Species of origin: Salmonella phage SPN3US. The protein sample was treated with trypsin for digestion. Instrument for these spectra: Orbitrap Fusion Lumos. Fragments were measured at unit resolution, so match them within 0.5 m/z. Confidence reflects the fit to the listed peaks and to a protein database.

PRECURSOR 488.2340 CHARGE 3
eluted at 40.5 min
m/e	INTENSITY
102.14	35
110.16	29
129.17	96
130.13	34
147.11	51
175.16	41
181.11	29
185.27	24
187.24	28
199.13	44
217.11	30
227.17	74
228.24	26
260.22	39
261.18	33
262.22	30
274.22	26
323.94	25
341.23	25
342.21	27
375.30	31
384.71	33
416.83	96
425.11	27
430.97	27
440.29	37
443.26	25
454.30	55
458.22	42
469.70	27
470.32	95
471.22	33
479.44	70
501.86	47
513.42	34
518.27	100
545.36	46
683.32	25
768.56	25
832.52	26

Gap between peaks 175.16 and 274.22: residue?
A difference of 99.06 is observed; it matches valine (V), residue mass 99.07.

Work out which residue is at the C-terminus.
Arginine, written R.

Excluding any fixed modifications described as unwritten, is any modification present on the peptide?
The answer is yes: oxidation on M11.

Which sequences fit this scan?
EDESGIGEKPM[+15.9949]VR
Confidence: 0.99
Could also be: none

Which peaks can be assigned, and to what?
102.14 a1, 175.16 y1, 217.11 a2, 274.22 y2, 323.94 y5++, 416.83 y7++, 443.26 b4-H2O, 501.86 y9++, 518.27 y4 or b5, 545.36 y10++, 832.52 y7

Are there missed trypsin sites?
None.